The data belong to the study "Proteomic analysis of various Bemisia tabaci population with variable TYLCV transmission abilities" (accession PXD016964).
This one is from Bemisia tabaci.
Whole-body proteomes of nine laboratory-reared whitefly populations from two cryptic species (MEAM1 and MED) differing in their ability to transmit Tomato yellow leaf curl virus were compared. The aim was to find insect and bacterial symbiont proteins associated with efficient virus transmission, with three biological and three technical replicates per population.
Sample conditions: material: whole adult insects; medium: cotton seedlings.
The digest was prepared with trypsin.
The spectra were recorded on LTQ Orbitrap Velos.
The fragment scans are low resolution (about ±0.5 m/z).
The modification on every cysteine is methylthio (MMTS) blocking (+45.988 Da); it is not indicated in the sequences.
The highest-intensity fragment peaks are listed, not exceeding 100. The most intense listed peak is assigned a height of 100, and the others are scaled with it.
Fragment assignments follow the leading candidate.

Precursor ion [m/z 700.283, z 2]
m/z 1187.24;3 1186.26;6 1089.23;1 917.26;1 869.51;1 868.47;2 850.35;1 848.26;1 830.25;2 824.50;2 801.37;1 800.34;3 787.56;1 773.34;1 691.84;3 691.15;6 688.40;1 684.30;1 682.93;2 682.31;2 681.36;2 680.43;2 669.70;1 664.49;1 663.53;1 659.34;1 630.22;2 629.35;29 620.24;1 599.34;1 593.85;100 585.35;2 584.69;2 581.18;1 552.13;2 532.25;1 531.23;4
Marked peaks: y11-H2O²⁺ = 584.69; y11²⁺ = 593.85; y12²⁺ = 629.35; y11 = 1186.26; y11+i = 1187.24
Assignment: AAAPGDSCEFGSNK
ID confidence: secure
Elemental formula: C56H86N16O22S2
Bond coverage: 2 of 13
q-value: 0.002
Specificity: one end was not made by the enzyme